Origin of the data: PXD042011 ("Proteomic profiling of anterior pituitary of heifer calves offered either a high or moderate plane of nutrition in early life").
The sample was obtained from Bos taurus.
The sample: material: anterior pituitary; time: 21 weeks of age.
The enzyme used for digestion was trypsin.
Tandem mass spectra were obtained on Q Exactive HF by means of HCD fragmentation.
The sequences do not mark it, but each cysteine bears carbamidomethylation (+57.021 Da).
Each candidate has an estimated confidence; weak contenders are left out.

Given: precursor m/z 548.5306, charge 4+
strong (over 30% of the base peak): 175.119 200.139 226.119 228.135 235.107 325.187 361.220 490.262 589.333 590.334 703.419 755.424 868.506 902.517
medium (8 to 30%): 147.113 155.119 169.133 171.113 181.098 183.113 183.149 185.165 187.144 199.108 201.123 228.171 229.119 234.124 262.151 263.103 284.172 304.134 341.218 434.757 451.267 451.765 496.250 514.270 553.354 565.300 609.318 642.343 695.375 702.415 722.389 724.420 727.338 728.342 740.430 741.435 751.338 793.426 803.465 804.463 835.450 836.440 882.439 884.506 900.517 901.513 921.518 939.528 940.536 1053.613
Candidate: AVRVPGDEDGVTISGLEPDHK
Estimated confidence: 0.90
Mods: none; Molecular formula: C93H151N27O34; Explained intensity: 6%; Cleavages seen: 6 of 20; Residues the ladder does not order: A1-V2, R3-D7, E8-I13, S14-E17, P18-D19
Matched peaks: y1+ = 147.113, y2+ = 284.172, y4+ = 496.250, y8+ = 882.439, b2+ = 171.113, b7+ = 695.375
Another precursor seems to contribute: KVPQVSTPTLVEVSR, charge 3, m/z 547.32; its peaks: y1+ = 175.119, b2+ = 228.171, y2+ = 262.151, y3+ = 361.220, y4+ = 490.262, y5+ = 589.333, y6+ = 702.415, b7+ = 740.430, y7+ = 803.465, y8+ = 900.517